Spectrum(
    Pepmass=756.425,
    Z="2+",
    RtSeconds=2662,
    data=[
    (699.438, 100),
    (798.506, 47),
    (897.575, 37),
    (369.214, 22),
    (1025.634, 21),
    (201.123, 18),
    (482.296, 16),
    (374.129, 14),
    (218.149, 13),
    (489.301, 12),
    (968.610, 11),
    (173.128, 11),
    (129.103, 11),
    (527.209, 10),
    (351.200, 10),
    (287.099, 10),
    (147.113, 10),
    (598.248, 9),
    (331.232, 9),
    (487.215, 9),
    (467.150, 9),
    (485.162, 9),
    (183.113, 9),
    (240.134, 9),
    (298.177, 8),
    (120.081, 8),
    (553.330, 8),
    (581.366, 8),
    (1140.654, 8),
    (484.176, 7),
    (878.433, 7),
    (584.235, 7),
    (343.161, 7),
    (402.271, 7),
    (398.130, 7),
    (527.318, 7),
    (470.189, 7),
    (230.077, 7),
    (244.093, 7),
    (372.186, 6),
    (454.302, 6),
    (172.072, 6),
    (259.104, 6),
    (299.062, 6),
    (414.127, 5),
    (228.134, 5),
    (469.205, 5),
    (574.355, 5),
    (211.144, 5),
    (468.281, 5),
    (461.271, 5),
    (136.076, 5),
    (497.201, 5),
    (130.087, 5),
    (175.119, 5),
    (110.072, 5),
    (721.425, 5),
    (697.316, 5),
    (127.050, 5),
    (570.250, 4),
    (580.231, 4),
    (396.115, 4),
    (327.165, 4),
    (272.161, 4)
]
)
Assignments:
147.113  y1+
218.149  y2+
331.232  y3+
402.271  y4+
489.301  y5+
699.438  y7+
798.506  y8+
897.575  y9+
968.610  y10+
1025.634  y11+
1140.654  y12+
201.123  b2+
372.186  b4+
487.215  b5+
129.103  y1-H2O+
130.087  y1-NH3+
183.113  b2-H2O+
240.134  b3-H2O+
469.205  b5-H2O+
470.189  b5-NH3+
527.209  b6-NH3+
598.248  b7-NH3+
697.316  b8-NH3+
173.128  a2+
172.072  GN internal
211.144  PL internal
228.134  GAV internal
230.077  ND internal
244.093  DGA internal
259.104  SGN internal
272.161  LSA internal
287.099  GND internal
298.177  PLS internal
343.161  DGAV internal
369.214  PLSA internal
374.129  SGND internal
482.296  PLSAI internal
553.330  PLSAIA internal
Call: LSGNDGAVVPLSAIAK - 0.99
PTMs: none
Cleavages seen: 12 of 15
Order taken from the database: L1-S2, G3-N4, P10-L11

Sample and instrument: Cleavage enzyme: trypsin. Tandem mass spectra were obtained on Q Exactive by means of HCD fragmentation.